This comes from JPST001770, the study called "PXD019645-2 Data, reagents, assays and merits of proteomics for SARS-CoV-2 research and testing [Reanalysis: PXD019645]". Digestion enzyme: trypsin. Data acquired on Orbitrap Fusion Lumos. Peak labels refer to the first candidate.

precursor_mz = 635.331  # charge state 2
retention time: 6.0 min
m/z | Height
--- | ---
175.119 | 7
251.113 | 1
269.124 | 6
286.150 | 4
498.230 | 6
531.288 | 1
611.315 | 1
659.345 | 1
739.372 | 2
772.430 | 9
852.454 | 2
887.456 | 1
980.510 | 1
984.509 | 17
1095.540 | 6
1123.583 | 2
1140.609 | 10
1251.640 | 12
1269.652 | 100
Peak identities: y1 +R (175.119) | y4 +LQD (531.288) | y5 +Q (659.345) | y6 +L (772.430) | y7 +D (887.456) | y8 +P (984.509) | y9 +R (1140.609) | b2 +ER (286.150) | b4 +PD (498.230) | b5 +L (611.315) | b6 +Q (739.372) | b7 +L (852.454) | b8 +Q (980.510) | b9 +D (1095.540) | y9-NH3 (1123.583) | b2-NH3 (269.124) | precursor (1269.652)
Interpretation: ERPDLQLQDR
Match confidence: 0.99
Other candidates: none in contention
Calculated mass: 1268.6473 Da | Explained intensity: 93% | Cleavages seen: 9 of 9 | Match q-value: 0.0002 | Observed mass: 1268.647 Da | Stretches of unproven order: none